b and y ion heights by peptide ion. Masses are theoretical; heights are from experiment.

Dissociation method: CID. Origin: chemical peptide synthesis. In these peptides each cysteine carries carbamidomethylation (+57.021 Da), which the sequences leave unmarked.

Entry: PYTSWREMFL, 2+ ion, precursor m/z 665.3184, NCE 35
261.123 10 b2
279.170 13 y2
362.171 8 b3
396.195 2 b6 2+
410.211 2 y3
449.203 4 b4
460.717 6 b7 2+
484.737 2 y7 2+
526.237 17 b8 2+
535.260 6 y8 2+
539.253 3 y4
599.771 100 b9 2+
616.792 5 y9 2+
635.282 4 b5
695.354 9 y5
791.383 9 b6
881.434 9 y6
920.426 6 b7
968.466 21 y7
1051.467 26 b8
1069.514 39 y8
1198.535 4 b9
1232.577 4 y9

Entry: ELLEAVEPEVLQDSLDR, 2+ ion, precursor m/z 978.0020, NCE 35
485.261 2 b4
490.262 2 y4
556.298 5 b5
586.301 1 y10 2+
605.289 6 y5
650.823 11 y11 2+
655.366 14 b6
733.348 8 y6
784.409 30 b7
800.397 1 y14 2+
846.432 13 y7
856.939 2 y15 2+
881.461 1 b8
913.481 1 y16 2+
945.500 6 y8
1010.504 4 b9
1074.543 2 y9
1109.573 7 b10
1171.595 100 y10
1222.656 6 b11
1300.638 50 y11
1350.715 2 b12
1399.706 14 y12
1465.742 1 b13
1470.743 7 y13
1599.786 2 y14
1780.885 4 b16

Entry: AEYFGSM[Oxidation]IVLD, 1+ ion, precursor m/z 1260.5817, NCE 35
606.317 2 y5
693.349 2 y6
750.370 3 y7
802.308 9 b7
897.439 28 y8
915.392 37 b8
1014.460 92 b9
1060.502 11 y9
1127.544 100 b10

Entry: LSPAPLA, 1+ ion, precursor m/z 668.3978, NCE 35
300.192 43 y3
369.213 4 b4
466.266 1 b5
468.282 100 y5
555.314 6 y6
579.350 14 b6

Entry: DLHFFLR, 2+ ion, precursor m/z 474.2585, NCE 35
175.119 2 y1
288.203 2 y2
360.203 100 y5 2+
366.177 17 b3
416.745 27 y6 2+
435.271 15 y3
513.246 4 b4
582.340 43 y4
660.314 2 b5
719.399 9 y5
773.398 2 b6

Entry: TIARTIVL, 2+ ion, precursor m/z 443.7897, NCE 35
132.102 10 y1
215.139 33 b2
231.170 34 y2
286.176 2 b3
328.708 10 b6 2+
336.724 1 y6 2+
378.242 73 b7 2+
393.266 13 y7 2+
543.325 2 b5
601.403 4 y5
656.409 64 b6
672.440 100 y6
755.477 80 b7
785.524 1 y7

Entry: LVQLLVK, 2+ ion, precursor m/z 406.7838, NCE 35
147.113 3 y1
213.160 24 b2
246.181 5 y2
300.708 1 y5 2+
341.218 5 b3
359.265 3 y3
454.302 2 b4
472.349 10 y4
567.386 5 b5
600.408 100 y5
666.455 6 b6
699.476 6 y6